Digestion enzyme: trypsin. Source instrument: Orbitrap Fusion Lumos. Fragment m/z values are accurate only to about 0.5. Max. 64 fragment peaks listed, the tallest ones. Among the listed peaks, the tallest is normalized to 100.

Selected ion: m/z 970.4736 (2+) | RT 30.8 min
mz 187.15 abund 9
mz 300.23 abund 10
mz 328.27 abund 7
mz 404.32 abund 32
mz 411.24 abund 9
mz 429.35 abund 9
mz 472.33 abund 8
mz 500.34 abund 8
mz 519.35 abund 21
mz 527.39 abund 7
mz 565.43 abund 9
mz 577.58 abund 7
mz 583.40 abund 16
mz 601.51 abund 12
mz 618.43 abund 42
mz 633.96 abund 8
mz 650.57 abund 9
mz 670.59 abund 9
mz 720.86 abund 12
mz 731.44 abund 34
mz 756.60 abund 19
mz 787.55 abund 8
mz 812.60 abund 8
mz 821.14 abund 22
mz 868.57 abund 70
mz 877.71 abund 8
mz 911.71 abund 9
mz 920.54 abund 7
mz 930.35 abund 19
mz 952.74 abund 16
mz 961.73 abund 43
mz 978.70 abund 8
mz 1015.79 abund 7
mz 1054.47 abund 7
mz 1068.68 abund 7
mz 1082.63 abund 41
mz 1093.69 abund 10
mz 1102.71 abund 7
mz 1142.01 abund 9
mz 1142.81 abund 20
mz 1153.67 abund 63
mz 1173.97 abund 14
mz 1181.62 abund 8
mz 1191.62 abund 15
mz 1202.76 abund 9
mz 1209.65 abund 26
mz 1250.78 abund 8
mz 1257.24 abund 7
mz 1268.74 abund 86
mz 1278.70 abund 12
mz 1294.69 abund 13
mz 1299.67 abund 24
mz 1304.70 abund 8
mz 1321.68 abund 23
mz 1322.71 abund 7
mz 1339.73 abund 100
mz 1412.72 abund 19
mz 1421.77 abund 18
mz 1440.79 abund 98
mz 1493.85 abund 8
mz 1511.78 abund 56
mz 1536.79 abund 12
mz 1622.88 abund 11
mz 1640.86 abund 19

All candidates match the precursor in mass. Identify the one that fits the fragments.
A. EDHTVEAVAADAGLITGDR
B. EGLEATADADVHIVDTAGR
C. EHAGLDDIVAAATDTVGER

Selected: B, EGLEATADADVHIVDTAGR.

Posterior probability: 0.99
Peak labels: 187.15 is b2; 300.23 is b3; 404.32 is y4; 411.24 is b4-H2O; 429.35 is b4; 472.33 is a5; 500.34 is b5; 519.35 is y5; 577.58 is y11++; 583.40 is b6-H2O; 601.51 is b6; 618.43 is y6; 670.59 is y13++; 720.86 is y14++; 731.44 is y7; 756.60 is y15++; 787.55 is b8; 821.14 is y16++; 868.57 is y8; 877.71 is y17++; 961.73 is p-H2O++; 1054.47 is b11-H2O; 1082.63 is y10; 1153.67 is y11; 1181.62 is a12; 1191.62 is b12-H2O; 1209.65 is b12; 1250.78 is y12-H2O; 1268.74 is y12; 1294.69 is a13; 1304.70 is b13-H2O; 1321.68 is y13-H2O; 1339.73 is y13; 1421.77 is b14; 1440.79 is y14; 1493.85 is y15-H2O; 1511.78 is y15; 1536.79 is b15; 1622.88 is y16-H2O; 1640.86 is y16